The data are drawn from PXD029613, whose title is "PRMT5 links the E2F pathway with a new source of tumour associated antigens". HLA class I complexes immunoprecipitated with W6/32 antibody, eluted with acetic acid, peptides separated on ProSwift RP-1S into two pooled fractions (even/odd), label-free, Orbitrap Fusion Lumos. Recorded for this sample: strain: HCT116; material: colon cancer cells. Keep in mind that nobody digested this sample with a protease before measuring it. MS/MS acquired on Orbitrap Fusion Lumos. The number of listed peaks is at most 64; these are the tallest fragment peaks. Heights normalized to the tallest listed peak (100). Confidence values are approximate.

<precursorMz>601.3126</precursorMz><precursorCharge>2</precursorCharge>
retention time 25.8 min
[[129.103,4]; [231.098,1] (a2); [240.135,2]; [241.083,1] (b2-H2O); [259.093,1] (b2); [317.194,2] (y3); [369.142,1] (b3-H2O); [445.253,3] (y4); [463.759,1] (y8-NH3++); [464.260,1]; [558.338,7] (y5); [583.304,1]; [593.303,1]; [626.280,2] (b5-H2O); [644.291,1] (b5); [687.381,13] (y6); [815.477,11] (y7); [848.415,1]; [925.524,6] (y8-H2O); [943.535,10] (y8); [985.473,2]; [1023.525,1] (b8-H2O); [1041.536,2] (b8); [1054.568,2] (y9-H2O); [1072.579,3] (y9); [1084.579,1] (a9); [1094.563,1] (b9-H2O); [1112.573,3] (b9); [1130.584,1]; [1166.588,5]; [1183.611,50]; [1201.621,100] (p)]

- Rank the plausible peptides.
  EEQKELQRAA
Reliability: 0.99